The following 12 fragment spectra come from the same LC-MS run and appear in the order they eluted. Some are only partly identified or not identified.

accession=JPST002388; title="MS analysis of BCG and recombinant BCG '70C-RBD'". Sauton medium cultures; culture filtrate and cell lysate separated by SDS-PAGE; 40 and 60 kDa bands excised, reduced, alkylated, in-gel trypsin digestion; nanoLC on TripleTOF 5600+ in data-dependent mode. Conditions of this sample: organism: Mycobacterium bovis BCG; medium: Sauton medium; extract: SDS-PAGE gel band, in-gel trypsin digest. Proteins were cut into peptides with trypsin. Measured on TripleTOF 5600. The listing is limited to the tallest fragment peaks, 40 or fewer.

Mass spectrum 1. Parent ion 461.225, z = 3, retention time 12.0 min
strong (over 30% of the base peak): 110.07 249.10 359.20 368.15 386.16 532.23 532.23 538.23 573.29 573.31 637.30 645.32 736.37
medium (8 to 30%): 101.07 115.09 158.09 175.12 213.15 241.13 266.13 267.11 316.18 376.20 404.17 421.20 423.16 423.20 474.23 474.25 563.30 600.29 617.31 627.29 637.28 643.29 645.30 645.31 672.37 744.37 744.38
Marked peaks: 386.16 is b3-H2O, 359.20 is y3-CH4SO, 532.23 is b4, 736.37 is y6, 637.30 is y5, 538.23 is y4, 110.07 is imm(H), 249.10 is b2-H2O, 672.37 is y6-CH4SO, 267.11 is b2, 645.31 is b5, 474.23 is y4-CH4SO, 266.13 is int(HQ), 744.38 is b6, 175.12 is y1, 404.17 is b3, 423.20 is y3, 101.07 is imm(Q), 158.09 is y1-NH3, 627.29 is b5-H2O
Rank 1: HEHQLVVDTM[Oxidation]R as its M+1 isotope
Match probability: 90%
Molecular formula: C57H93N19O19S; Monoisotopic mass: 1379.6616 Da; Cleavages seen: 8 of 10; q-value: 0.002; Observed mass: 1380.653 Da (M+1 peak); Order not shown by the fragments: H1-E2, T9-M10

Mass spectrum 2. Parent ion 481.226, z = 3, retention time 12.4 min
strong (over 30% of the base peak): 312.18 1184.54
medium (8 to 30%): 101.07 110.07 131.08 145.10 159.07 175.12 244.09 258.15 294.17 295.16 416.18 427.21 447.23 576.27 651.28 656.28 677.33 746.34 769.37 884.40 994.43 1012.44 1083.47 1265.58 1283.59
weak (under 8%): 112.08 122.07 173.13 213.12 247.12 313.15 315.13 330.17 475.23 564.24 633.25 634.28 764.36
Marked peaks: 312.18 is y2, 1184.54 is y10, 1283.59 is y11, 131.08 is a2, 656.28 is y5, 427.21 is y3, 994.43 is y8-H2O, 175.12 is y1, 884.40 is y7, 159.07 is b2, 1012.44 is y8, 1083.47 is y9, 294.17 is y2-H2O, 1265.58 is y11-H2O, 769.37 is y6, 110.07 is imm(H), 295.16 is y2-NH3, 416.18 is int(TAQD), 101.07 is imm(Q), 258.15 is b3, 244.09 is int(QD), 315.13 is int(AQD), 634.28 is b12 2+, 475.23 is precursor-H2O 3+, 112.08 is imm(R-NH3)
Rank 1: SAVTAQDINDN[Deamidated]HR
Match probability: 99%
Molecular formula: C57H92N20O24; Monoisotopic mass: 1440.6593 Da; Cleavages seen: 10 of 12; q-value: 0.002; Observed mass: 1440.656 Da; Order not shown by the fragments: S1-A2, N9-D10

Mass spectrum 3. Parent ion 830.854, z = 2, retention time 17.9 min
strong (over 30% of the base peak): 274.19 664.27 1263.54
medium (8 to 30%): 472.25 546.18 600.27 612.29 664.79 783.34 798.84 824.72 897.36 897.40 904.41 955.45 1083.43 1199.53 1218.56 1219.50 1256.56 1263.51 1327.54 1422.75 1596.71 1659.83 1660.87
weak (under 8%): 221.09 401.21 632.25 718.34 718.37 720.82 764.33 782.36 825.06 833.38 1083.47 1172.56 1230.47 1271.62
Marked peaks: 664.27 is y11 2+, 1263.54 is y11-CH4SO, 274.19 is y2, 1327.54 is y11, 1083.43 is y9, 546.18 is int(PM[Oxidation]DAD), 897.36 is y7, 720.82 is y12 2+, 221.09 is b2, 782.36 is y6, 1230.47 is y10, 764.33 is b7
Rank 1: YGLPM[Oxidation]DADMVM[Dioxidation]DVR
Match probability: 45%
Lower-ranked matches: YGLPM[Oxidation]DADM[Dioxidation]VMDVR (confidence 40%)
The fragments leave the site open.
Observed mass: 1659.693 Da

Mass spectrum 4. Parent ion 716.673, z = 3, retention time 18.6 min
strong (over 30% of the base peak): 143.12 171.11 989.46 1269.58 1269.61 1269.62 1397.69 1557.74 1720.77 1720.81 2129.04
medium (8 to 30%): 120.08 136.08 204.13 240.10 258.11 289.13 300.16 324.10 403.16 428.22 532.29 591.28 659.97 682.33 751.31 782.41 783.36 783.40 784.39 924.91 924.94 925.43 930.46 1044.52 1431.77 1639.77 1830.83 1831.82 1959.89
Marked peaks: 1557.74 is y14, 1720.81 is y15, 143.12 is a2, 1397.69 is y13, 171.11 is b2, 989.46 is y17 2+, 1269.61 is y12, 924.94 is y16 2+, 240.10 is int(EQ-H2O), 289.13 is int(C[Carbamidomethyl]K), 783.40 is y7, 591.28 is b5, 300.16 is b3, 1831.82 is b16, 258.11 is int(EQ), 1959.89 is y17-H2O, 204.13 is y2, 324.10 is int(YC[Carbamidomethyl]), 428.22 is b4, 659.97 is y17 3+, 1044.52 is y9, 682.33 is y6, 136.08 is imm(Y), 1830.83 is y16-H2O, 751.31 is b6, 930.46 is y8, 120.08 is imm(F)
Rank 1: GIEQYC[Carbamidomethyl]KPGANFTYN[Deamidated]SIGK
Match probability: 90%
Molecular formula: C95H142N24O31S; Monoisotopic mass: 2146.9994 Da; Cleavages seen: 12 of 18; Observed mass: 2146.997 Da; Order not shown by the fragments: G1-I2, P8-A10, Y14-S16, G18-K19

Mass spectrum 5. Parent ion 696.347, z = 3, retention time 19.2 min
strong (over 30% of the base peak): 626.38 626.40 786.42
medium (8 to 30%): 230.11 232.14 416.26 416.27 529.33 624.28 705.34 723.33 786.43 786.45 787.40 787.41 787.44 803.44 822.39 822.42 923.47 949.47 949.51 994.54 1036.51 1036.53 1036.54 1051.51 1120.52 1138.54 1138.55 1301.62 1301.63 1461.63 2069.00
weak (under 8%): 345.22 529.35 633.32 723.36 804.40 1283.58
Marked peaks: 626.40 is y6, 949.51 is y8, 1051.51 is b10, 822.42 is b8, 1461.63 is b13, 723.33 is b7, 705.34 is b7-H2O, 416.26 is y4, 1138.55 is b11, 1120.52 is b11-H2O, 786.43 is y7, 232.14 is y2, 230.11 is a3, 1301.62 is b12, 624.28 is b6, 923.47 is b9, 1036.53 is y9, 345.22 is y3, 723.36 is y13-H2O 2+, 529.35 is y5, 1283.58 is b12-H2O, 804.40 is b8-H2O, 633.32 is y11 2+
Rank 1: AN[Deamidated]AQHTVVTQSYC[Carbamidomethyl]PLALGR
Match probability: 90%
Lower-ranked matches: ANAQ[Deamidated]HTVVTQSYC[Carbamidomethyl]PLALGR (confidence 10%)
The fragments leave the site open.
Molecular formula: C89H143N27O29S; Monoisotopic mass: 2086.0266 Da; Cleavages seen: 12 of 18; Observed mass: 2086.019 Da; Order not shown by the fragments: A1-T6, G18-R19

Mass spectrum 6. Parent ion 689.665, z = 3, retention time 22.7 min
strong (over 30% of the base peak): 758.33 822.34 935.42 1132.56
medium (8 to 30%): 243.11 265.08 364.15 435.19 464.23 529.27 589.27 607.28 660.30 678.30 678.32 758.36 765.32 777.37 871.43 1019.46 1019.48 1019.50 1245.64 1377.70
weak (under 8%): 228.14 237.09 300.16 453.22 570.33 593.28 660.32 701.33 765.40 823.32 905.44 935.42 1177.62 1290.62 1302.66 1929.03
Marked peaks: 822.34 is y8, 935.42 is y9, 1132.56 is b11, 758.33 is y8-CH4SO, 765.32 is y7, 265.08 is b2, 871.43 is y9-CH4SO, 1245.64 is b12, 1019.48 is b10, 660.30 is b7-H2O, 364.15 is b3, 678.32 is b7, 777.37 is b8, 589.27 is b6-H2O, 607.28 is b6, 435.19 is b4, 529.27 is y5-CH4SO, 464.23 is y4, 243.11 is int(QN), 905.44 is b9, 593.28 is y5, 1302.66 is b13, 1290.62 is y12, 228.14 is int(VQ), 237.09 is a2
Rank 1: TM[Dioxidation]VATAAVQNLLGGDEAM[Oxidation]AR
Match probability: 90%
Molecular formula: C83H143N25O32S2; Monoisotopic mass: 2065.9772 Da; Cleavages seen: 13 of 19; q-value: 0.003; Observed mass: 2065.973 Da; Order not shown by the fragments: T1-M2, T5-A6, G14-D15, A17-R20

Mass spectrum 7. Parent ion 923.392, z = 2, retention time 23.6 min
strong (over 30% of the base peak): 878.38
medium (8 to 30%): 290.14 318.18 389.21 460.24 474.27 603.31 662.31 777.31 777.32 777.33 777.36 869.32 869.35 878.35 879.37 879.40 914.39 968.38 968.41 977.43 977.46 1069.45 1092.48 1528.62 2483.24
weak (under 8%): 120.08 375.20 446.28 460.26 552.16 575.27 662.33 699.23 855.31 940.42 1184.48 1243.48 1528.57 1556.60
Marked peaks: 878.38 is y8, 777.33 is y7, 977.46 is y9, 290.14 is y2, 968.41 is b9, 662.31 is y6, 474.27 is b5, 389.21 is y3, 603.31 is b6, 318.18 is b3, 869.32 is b8, 1528.62 is y14, 914.39 is precursor-H2O 2+, 460.24 is y4, 879.40 is y8 13C, 1092.48 is y10, 1069.45 is b10, 879.37 is y8 13C, 446.28 is a5, 940.42 is a9, 1243.48 is y11, 375.20 is b4, 575.27 is y5, 1184.48 is b11, 1556.60 is b15, 120.08 is imm(F)
Rank 1: GLFGVEC[Trioxidation]DVTDSDAVDR
Match probability: 90%
Molecular formula: C74H116N20O33S; Monoisotopic mass: 1844.7734 Da; Cleavages seen: 13 of 16; Observed mass: 1844.769 Da; Order not shown by the fragments: G1-F3, D16-R17

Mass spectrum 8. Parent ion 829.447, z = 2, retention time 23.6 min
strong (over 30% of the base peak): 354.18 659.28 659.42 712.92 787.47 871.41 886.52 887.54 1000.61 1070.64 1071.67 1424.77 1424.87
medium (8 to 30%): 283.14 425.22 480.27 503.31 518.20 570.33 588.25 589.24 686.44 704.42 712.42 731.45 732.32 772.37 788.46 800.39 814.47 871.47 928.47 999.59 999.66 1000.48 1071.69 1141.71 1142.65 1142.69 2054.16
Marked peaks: 787.47 is y9, 1070.64 is y12, 886.52 is y10, 871.41 is b9, 659.42 is y7, 354.18 is int(PNAA), 659.28 is b7, 928.47 is b10, 788.46 is y9 13C, 772.37 is b8, 283.14 is int(PNA), 999.59 is y11, 712.42 is y16 2+, 588.25 is b6, 425.22 is int(PNAAA), 503.31 is y5, 1141.71 is y13
Rank 1: AM[Dioxidation]PNAAALVGAGVTALAK
Match probability: 85%
Molecular formula: C71H124N20O23S; Monoisotopic mass: 1656.8869 Da; Cleavages seen: 9 of 17; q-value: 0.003; Observed mass: 1656.879 Da; Order not shown by the fragments: A1-M2, P3-A5, G12-V13, T14-K18

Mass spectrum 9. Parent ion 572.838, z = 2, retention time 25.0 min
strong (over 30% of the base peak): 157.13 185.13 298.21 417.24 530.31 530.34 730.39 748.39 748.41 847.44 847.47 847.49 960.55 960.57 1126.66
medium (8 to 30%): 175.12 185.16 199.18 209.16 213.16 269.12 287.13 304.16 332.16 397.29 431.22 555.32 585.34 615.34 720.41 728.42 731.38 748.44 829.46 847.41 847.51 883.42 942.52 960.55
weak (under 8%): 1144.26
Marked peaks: 847.47 is y6, 298.21 is b3, 748.41 is y5, 185.13 is b2, 730.39 is y5-H2O, 530.34 is y4, 157.13 is a2, 417.24 is y3, 304.16 is y2, 175.12 is y1, 829.46 is y6-H2O, 397.29 is b4, 942.52 is y7-H2O, 960.55 is y7, 615.34 is b5, 728.42 is b6, 431.22 is int(LVW[Dioxidation]), 731.38 is y5-NH3, 287.13 is y2-NH3, 332.16 is int(W[Dioxidation]L), 213.16 is int(LV), 185.16 is int(LV-CO)
Rank 1: ALLVW[Dioxidation]LLER
Match probability: 90%
Molecular formula: C54H89N13O14; Monoisotopic mass: 1143.6652 Da; Cleavages seen: 7 of 8; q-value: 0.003; Observed mass: 1143.661 Da; Order not shown by the fragments: A1-L2

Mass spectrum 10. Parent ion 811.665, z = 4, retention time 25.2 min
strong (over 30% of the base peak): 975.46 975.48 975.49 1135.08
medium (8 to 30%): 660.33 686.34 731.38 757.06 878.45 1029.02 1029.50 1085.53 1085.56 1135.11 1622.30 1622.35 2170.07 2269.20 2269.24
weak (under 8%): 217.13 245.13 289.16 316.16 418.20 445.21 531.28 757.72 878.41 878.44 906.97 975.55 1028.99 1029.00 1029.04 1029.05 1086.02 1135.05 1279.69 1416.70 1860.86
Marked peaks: 975.49 is y8, 1135.08 is b21 2+, 731.38 is y6, 1029.02 is b19 2+, 2269.20 is b21, 2170.07 is b20, 1085.56 is b20 2+, 1622.35 is precursor 2+, 757.06 is b21 3+, 660.33 is y5, 686.34 is b19 3+, 531.28 is y4, 217.13 is int(PF-CO), 245.13 is int(PF), 289.16 is y2, 878.44 is y7, 316.16 is int(PFA), 1279.69 is b12, 418.20 is y3, 445.21 is int(PFAE), 906.97 is b17 2+, 1416.70 is b13
Rank 1: PVVSNQVHFSLAHPDALEDLVPFAELENR
Match probability: 90%
Molecular formula: C146H223N39O45; Monoisotopic mass: 3242.6360 Da; Cleavages seen: 12 of 28; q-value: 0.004; Observed mass: 3242.631 Da; Order not shown by the fragments: P1-A12, P14-L17, E18-D19, N28-R29

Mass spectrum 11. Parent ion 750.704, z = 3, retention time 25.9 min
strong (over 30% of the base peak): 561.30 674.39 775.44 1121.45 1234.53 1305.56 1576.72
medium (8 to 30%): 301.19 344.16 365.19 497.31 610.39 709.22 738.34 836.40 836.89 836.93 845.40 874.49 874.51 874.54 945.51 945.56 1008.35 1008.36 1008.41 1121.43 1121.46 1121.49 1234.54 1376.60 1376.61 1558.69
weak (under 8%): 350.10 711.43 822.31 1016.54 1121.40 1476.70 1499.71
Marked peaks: 561.30 is y5, 775.44 is y7, 1305.56 is b12, 1234.53 is b11, 674.39 is y6, 1121.45 is b10, 1576.72 is b15, 497.31 is y5-CH4SO, 1008.36 is b9, 945.56 is y9, 1376.61 is b13, 874.51 is y8, 1558.69 is b15-H2O, 365.19 is y3, 709.22 is b6, 610.39 is y6-CH4SO, 301.19 is y3-CH4SO, 344.16 is int(PVM[Oxidation]), 711.43 is y7-CH4SO, 1016.54 is y19 2+, 822.31 is b7
Rank 1: MSDPDM[Dioxidation]IEGIIAAVTIPVM[Oxidation]AK
Match probability: 65%
Lower-ranked matches: M[Dioxidation]SDPDMIEGIIAAVTIPVM[Oxidation]AK (confidence 20%)
The fragments leave the site open.
Observed mass: 2249.090 Da

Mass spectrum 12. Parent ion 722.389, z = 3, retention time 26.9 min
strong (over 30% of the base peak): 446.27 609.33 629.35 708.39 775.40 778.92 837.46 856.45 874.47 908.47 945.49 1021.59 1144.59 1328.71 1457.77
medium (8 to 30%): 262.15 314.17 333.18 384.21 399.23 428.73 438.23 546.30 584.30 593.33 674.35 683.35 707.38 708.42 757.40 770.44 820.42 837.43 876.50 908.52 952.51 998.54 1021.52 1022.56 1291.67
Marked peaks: 609.33 is y5, 908.47 is y8, 837.46 is y7, 874.47 is b8, 1328.71 is b13, 1144.59 is b11, 945.49 is b9, 1457.77 is b14, 775.40 is b7, 856.45 is b8-H2O, 446.27 is y4, 1021.59 is y9, 314.17 is int(LAE), 546.30 is b5, 674.35 is b6, 757.40 is b7-H2O, 262.15 is y2, 708.42 is y6, 820.42 is y7-NH3, 998.54 is b10-H2O, 333.18 is y3, 399.23 is b4, 1291.67 is y12
Rank 1: PLSTFQTVAAQLAEVYIASR
Match probability: 99%
Molecular formula: C98H157N25O30; Monoisotopic mass: 2164.1528 Da; Cleavages seen: 14 of 19; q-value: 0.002; Observed mass: 2164.145 Da; Order not shown by the fragments: P1-T4, A10-Q11, S19-R20